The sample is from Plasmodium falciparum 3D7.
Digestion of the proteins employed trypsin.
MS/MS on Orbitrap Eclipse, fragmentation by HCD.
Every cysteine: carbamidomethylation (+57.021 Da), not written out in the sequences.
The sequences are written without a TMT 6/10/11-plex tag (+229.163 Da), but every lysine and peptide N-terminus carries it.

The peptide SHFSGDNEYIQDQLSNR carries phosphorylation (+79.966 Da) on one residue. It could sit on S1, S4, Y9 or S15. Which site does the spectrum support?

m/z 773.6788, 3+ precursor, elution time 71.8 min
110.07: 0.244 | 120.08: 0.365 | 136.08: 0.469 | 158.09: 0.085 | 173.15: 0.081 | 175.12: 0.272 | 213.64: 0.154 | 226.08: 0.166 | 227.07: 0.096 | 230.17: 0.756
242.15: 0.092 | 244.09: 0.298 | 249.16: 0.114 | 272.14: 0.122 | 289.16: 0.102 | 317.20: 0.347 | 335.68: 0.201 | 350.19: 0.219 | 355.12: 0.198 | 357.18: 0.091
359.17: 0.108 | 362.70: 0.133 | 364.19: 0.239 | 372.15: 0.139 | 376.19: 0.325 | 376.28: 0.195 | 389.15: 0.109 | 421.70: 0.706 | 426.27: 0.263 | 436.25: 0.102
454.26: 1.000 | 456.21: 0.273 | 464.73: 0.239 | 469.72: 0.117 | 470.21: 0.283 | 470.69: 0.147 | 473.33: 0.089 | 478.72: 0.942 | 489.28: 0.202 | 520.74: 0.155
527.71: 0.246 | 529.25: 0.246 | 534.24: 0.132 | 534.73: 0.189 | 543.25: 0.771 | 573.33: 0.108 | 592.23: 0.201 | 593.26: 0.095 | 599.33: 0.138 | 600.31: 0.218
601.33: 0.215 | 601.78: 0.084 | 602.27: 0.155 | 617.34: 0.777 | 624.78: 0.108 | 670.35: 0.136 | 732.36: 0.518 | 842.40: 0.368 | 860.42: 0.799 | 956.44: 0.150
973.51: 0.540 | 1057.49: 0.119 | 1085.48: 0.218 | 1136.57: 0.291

Looking at b1+ at 317.20, b2+ at 454.26 and b3+ at 601.33, the match is with S4, not with S1. S4 accounts for b7++ at 527.71, b8++ at 592.23 and y9+ at 1136.57, which Y9 cannot do. y5+ at 617.34, y6+ at 732.36 and y8+ at 973.51 can be explained by S4 but not by S15. Site: S4. Peptide: SHFS(+79.97)GDNEYIQDQLSNR.

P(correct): 99%
Fragment assignments: 175.12 is y1+, 289.16 is y2+, 376.19 is y3+, 489.28 is y4+, 617.34 is y5+, 732.36 is y6+, 860.42 is y7+, 973.51 is y8+, 1136.57 is y9+, 317.20 is b1+, 454.26 is b2+, 601.33 is b3+, 470.69 is b6++, 527.71 is b7++, 592.23 is b8++, 158.09 is y1-NH3+, 272.14 is y2-NH3+, 359.17 is y3-NH3+, 599.33 is y5-H2O+, 600.31 is y5-NH3+, 436.25 is b2-H2O+, 670.35 is b4-H3PO4+, 335.68 is b4-H3PO4++, 364.19 is b5-H3PO4++, 842.40 is b6-H3PO4+, 421.70 is b6-H3PO4++, 956.44 is b7-H3PO4+, 478.72 is b7-H3PO4++, 1085.48 is b8-H3PO4+, 543.25 is b8-H3PO4++, 624.78 is b9-H3PO4++, 426.27 is a2+, 573.33 is a3+, 226.08 is NE-H2O internal, 242.15 is IQ internal, 244.09 is NE internal, 357.18 is IQD internal, 372.15 is QDQ internal, 110.07 is H immonium, 120.08 is F immonium, 136.08 is Y immonium, 230.17 is whole tag